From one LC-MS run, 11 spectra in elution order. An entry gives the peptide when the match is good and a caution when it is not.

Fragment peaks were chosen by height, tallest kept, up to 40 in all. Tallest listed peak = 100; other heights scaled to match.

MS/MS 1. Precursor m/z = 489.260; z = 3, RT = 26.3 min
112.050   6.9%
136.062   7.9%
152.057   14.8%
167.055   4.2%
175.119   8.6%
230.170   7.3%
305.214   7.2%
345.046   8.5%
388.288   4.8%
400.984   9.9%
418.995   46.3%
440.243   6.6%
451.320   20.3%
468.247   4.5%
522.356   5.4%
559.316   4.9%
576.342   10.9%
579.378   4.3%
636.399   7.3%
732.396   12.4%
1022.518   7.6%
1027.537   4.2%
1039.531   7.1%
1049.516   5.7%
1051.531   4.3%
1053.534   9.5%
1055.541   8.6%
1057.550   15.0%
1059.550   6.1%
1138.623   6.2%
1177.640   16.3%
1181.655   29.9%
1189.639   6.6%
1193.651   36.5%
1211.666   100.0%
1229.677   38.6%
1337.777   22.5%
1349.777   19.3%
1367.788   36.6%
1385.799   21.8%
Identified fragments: y1 451.320 | b4-H3PO4 732.396 | b2 576.342 | y4 636.399 | whole tag 305.214 | y2 522.356 | b2-NH3 559.316 | y3 579.378
Interpretation: [TMTpro]-RDSS[Phospho]GGAK[TMTpro] (toss-up); or [TMTpro]-RDS[Phospho]SGGAK[TMTpro] (long shot)
The peaks do not settle the modification site.
Taxon: Mus musculus

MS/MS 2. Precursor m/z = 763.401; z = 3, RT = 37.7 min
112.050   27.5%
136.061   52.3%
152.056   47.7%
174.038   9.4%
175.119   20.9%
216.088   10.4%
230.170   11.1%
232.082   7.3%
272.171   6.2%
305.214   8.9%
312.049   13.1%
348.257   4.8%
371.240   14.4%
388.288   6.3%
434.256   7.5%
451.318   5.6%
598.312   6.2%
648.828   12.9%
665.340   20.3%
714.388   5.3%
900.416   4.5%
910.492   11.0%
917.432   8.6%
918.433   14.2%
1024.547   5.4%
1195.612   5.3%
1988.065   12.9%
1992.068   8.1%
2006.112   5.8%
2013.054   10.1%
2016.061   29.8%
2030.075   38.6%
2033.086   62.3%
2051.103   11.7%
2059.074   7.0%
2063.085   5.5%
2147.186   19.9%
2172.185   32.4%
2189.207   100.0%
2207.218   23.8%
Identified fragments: b14-H3PO4 2016.061 | y1 175.119 | y3 371.240 | b12-H3PO4(2+) 910.492 | whole tag 305.214 | b1 434.256 | y12-H3PO4(2+) 598.312 | y12-H3PO4 1195.612
Interpretation: [TMTpro]-EK[TMTpro]EPEAASSRGS[Phospho]PVR (toss-up); or [TMTpro]-EK[TMTpro]EPEAASS[Phospho]RGSPVR (long shot); or [TMTpro]-EK[TMTpro]EPEAAS[Phospho]SRGSPVR (long shot)
The peaks do not settle the modification site.
Taxon: Mus musculus

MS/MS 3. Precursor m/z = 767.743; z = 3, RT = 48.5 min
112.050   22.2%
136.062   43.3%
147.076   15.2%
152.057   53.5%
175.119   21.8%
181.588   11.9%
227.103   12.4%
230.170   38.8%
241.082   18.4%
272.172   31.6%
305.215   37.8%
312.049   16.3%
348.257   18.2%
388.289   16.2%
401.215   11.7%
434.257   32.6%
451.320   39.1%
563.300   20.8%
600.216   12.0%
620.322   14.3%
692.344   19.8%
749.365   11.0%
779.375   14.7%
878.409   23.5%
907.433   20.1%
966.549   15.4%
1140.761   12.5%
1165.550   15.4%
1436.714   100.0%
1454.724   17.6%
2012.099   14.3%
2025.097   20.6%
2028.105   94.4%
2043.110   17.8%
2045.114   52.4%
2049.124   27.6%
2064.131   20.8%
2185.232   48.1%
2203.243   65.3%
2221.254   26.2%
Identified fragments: y1 451.320 | whole tag 305.215 | b5 907.433 | b4 779.375 | y5 1140.761
Interpretation: [TMTpro]-SEEEQSS[Phospho]ASVK[TMTpro]K[TMTpro] (toss-up); or [TMTpro]-SEEEQS[Phospho]SASVK[TMTpro]K[TMTpro] (long shot)
The peaks do not settle the modification site.
Taxon: Mus musculus

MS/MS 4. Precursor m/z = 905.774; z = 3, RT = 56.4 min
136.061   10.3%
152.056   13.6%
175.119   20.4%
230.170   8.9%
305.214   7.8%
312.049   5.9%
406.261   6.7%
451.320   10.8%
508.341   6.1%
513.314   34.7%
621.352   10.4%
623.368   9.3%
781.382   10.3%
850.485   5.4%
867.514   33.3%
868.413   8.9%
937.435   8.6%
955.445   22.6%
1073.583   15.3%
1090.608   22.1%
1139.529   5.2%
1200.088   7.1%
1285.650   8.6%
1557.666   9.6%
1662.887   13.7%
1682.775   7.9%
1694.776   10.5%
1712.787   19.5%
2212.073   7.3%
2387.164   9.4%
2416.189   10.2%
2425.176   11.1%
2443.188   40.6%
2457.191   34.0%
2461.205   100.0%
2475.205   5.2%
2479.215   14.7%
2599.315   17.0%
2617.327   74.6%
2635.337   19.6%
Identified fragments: y4 513.314 | y7 867.514 | b6 955.445 | y10-H3PO4 1090.608 | y1 175.119 | y16-H3PO4 1662.887 | b3 621.352 | b4 781.382 | b5 868.413 | b6-H2O 937.435 | whole tag 305.214 | y21-H3PO4 2212.073 | b1 406.261 | y7-NH3 850.485 | b8 1139.529
Interpretation: [TMTpro]-TSQC[Carbamidomethyl]SSPSLSTSPGS[Phospho]PTRPQIR (likely); or [TMTpro]-TSQC[Carbamidomethyl]SSPSLSTS[Phospho]PGSPTRPQIR (long shot)
The peaks do not settle the modification site.
Taxon: Mus musculus

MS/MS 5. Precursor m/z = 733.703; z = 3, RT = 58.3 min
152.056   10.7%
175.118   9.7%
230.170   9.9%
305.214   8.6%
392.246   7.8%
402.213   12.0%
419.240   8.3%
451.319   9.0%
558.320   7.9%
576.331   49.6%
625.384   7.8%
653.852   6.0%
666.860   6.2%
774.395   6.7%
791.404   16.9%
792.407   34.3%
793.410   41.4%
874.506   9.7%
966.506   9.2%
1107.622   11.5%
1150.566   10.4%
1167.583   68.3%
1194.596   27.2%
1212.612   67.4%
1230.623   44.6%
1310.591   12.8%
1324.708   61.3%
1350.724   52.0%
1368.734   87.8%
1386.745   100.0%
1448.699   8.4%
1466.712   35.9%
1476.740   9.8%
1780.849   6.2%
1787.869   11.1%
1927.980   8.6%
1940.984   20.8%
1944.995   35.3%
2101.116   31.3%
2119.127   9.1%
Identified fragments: b12-H3PO4 1476.740 | b6-H3PO4 874.506 | y6 966.506 | y1 451.319 | whole tag 305.214 | y3 625.384
Interpretation: [TMTpro]-ASSRVS[Phospho]GGFPEDSSK[TMTpro] (long shot); or [TMTpro]-ASS[Phospho]RVSGGFPEDSSK[TMTpro] (long shot); or [TMTpro]-AS[Phospho]SRVSGGFPEDSSK[TMTpro] (long shot)
The peaks do not settle the modification site.
Taxon: Mus musculus

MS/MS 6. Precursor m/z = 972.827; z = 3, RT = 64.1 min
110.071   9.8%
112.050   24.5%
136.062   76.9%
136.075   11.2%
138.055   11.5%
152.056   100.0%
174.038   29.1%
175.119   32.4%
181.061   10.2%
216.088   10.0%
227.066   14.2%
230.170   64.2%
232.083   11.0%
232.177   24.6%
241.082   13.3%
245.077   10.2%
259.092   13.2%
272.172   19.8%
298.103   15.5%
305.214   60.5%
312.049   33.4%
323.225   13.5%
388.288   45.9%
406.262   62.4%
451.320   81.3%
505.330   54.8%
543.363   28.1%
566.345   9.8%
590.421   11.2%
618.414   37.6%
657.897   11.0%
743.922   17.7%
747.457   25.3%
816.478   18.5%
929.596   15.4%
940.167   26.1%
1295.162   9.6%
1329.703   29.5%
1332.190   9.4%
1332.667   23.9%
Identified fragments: y1 451.320 | b1 406.262 | whole tag 305.214 | b2 505.330 | b3 618.414 | y4(2+) 543.363 | prec-H3PO4(3+) 940.167 | b4 747.457 | b11-H3PO4 1332.667 | b5-H3PO4 816.478 | y8(2+) 743.922 | a3 590.421 | y6(2+) 657.897
Interpretation: [TMTpro]-TVLES[Phospho]GGETGDGDNDTTK[TMTpro]K[TMTpro] (very likely); or [TMTpro]-TVLESGGET[Phospho]GDGDNDTTK[TMTpro]K[TMTpro] (long shot)
The peaks do not settle the modification site.
Modified residues: a TMTpro tag on the N-terminus, phosphorylation on S5, a TMTpro tag on K18 and a TMTpro tag on K19; Share of listed intensity explained: 41%; Taxon: Mus musculus

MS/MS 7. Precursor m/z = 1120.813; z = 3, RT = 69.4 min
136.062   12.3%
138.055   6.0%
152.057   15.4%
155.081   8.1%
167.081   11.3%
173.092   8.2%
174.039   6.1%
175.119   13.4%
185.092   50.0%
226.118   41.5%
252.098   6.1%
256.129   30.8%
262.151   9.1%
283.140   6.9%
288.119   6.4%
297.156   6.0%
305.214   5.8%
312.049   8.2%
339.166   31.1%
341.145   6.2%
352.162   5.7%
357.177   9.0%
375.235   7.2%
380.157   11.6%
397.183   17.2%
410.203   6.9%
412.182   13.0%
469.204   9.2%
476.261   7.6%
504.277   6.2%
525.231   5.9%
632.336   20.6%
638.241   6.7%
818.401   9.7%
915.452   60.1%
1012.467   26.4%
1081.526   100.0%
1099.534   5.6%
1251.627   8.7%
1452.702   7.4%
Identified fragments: y10-H3PO4 1081.526 | y8 915.452 | b2 185.092 | internal PQ 226.118 | b4-H2O 339.166 | b3 256.129 | y5 632.336 | internal GNPQ 397.183 | y1 175.119 | internal PGEQ 412.182 | b2-H2O 167.081 | y7 818.401 | internal PQAGD 469.204 | y2 262.151 | b4 357.177 | y12-H3PO4 1251.627 | internal AT 173.092 | internal PG 155.081 | y15-H3PO4 1452.702 | y3 375.235 | b5-H2O 410.203 | internal PGAG 283.140 | internal TAD 288.119 | y4 504.277 | internal ADPG 341.145 | internal PQA 297.156 | b6-H2O 525.231
Interpretation: [Acetyl]-AAATADPGAGNPQAGDSSGGDSGGGLPS[Phospho]PGEQELSR (very likely)
Modified residues: acetylation on the N-terminus and phosphorylation on S28; Share of listed intensity explained: 81%; Taxon: Mus musculus

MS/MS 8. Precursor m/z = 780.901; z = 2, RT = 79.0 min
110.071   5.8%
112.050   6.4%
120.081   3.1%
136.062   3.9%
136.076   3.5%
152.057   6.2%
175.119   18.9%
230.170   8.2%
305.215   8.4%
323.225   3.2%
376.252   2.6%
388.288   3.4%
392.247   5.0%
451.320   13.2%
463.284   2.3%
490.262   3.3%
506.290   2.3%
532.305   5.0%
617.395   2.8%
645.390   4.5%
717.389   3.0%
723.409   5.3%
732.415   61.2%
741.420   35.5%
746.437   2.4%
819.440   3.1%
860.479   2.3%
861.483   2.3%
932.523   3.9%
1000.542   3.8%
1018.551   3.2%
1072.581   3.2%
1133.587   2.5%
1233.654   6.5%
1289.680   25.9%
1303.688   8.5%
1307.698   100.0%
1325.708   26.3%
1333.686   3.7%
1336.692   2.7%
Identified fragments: y1 175.119 | whole tag 305.215 | b3-H3PO4 532.305 | b1 392.247 | b4-H3PO4 645.390 | y9-H3PO4 1000.542 | y4 490.262 | y6 717.389 | b5-H3PO4 746.437 | b6-H3PO4 13C 861.483 | b2 463.284 | b6-H3PO4 860.479
Interpretation: [TMTpro]-SAS[Phospho]ITNLSLDR (very likely)
Modified residues: a TMTpro tag on the N-terminus and phosphorylation on S3; Share of listed intensity explained: 15%; Taxon: Mus musculus

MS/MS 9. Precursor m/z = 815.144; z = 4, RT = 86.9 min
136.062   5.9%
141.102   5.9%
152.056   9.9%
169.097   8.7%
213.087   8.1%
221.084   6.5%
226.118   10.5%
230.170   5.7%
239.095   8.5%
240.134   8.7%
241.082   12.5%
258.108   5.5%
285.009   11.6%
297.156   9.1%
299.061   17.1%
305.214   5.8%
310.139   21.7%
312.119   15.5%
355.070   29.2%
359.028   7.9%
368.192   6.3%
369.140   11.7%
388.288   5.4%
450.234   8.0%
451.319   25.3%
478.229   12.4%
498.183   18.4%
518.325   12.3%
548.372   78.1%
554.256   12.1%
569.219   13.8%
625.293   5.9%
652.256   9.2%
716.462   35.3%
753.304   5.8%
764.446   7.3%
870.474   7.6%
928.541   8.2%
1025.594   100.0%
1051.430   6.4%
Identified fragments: y7 1025.594 | y2 548.372 | y4 716.462 | y1 451.319 | internal PPD 310.139 | b5-H3PO4 498.183 | b3-H3PO4 312.119 | b6-H3PO4 569.219 | b2-H3PO4 241.082 | internal PPDPA 478.229 | internal PQAAAD 554.256 | b4-H3PO4 369.140 | internal PQ 226.118 | internal PQA 297.156 | internal AP 169.097 | internal APA 240.134 | y6 928.541 | internal PD 213.087 | internal PQAA 368.192 | internal AP-CO 141.102 | whole tag 305.214 | internal EAG 258.108
Interpretation: [Acetyl]-S[Phospho]EAGEATTGGTTLPQAAADAPAAAPPDPAPK[TMTpro] (very likely)
Modified residues: acetylation on the N-terminus, phosphorylation on S1 and a TMTpro tag on K31; Share of listed intensity explained: 72%; Taxon: Mus musculus

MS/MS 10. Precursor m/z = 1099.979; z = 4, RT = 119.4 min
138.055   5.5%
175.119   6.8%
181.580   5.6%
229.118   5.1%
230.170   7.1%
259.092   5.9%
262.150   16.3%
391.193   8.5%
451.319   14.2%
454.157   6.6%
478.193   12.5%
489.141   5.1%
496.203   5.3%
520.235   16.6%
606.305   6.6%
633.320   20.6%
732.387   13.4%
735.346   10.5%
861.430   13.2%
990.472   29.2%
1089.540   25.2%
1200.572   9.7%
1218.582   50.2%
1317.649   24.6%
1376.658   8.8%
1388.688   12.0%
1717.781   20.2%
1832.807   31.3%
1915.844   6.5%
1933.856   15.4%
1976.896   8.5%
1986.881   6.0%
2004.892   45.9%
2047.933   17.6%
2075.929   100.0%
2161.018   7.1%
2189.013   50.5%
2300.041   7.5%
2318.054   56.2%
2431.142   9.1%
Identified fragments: b17 2075.929 | b19 2318.054 | b18 2189.013 | y10 1218.582 | b16 2004.892 | b14 1832.807 | y8 990.472 | y9 1089.540 | y11 1317.649 | y5 633.320 | b13 1717.781 | a17 2047.933 | y4 520.235 | y2 262.150 | b15 1933.856 | y6 732.387 | y7 861.430 | y12 1388.688 | b4 735.346 | y10-H2O 1200.572 | b20 2431.142 | b10 1376.658 | a16 1976.896 | y3 391.193 | b19-H2O 2300.041 | a18 2161.018 | y1 175.119 | b3 606.305 | b15-H2O 1915.844 | b16-H2O 1986.881 | internal EE 259.092 | internal VE 229.118
Interpretation: [TMTpro]-EGDELGEGERPEDDTAAIELS[Phospho]S[Phospho]DEAVEVEEVIEESR (near certain)
Modified residues: a TMTpro tag on the N-terminus, phosphorylation on S21 and phosphorylation on S22; Share of listed intensity explained: 91%; Taxon: Mus musculus

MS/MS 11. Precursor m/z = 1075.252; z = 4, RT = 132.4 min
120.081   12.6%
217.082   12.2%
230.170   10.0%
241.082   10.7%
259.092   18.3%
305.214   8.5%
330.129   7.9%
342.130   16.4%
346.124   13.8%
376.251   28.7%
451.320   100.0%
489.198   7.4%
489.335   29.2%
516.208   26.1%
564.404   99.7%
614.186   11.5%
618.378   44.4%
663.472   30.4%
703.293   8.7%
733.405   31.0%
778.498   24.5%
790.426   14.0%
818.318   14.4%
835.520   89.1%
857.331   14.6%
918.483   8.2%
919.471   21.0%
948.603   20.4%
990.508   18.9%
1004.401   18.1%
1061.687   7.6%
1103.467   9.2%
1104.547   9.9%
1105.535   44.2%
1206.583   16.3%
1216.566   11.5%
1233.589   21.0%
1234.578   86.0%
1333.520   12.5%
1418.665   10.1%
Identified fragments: y1 451.320 | y2 564.404 | y5 835.520 | b3 618.378 | y3 663.472 | b2 489.335 | b1 376.251 | y4 778.498 | b9 1233.589 | y6 948.603 | internal EE 259.092 | internal DEP 342.130 | internal SEE 346.124 | Imm-F 120.081 | internal SE 217.082 | internal PS[Phospho]FSD 614.186 | b9-NH3 1216.566 | internal EE-H2O 241.082 | b8 1104.547 | internal PEDFVD 703.293 | whole tag 305.214 | b6 918.483 | internal VDD 330.129 | y7 1061.687 | internal PEDF 489.198
Interpretation: [TMTpro]-ALENGEADEPS[Phospho]FSDPEDFVDDVSEEELLGDVLK[TMTpro] (toss-up); or [TMTpro]-ALENGEADEPSFS[Phospho]DPEDFVDDVSEEELLGDVLK[TMTpro] (long shot); or [TMTpro]-ALENGEADEPSFSDPEDFVDDVS[Phospho]EEELLGDVLK[TMTpro] (long shot)
The peaks do not settle the modification site.
Taxon: Mus musculus

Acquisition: Material from Mus musculus was analysed. Recorded for this sample: material: chondrocytes; extract: phosphopeptide enriched (Fe-NTA); fraction: 06. The digesting enzyme was trypsin. Acquisition instrument: Orbitrap Fusion Lumos.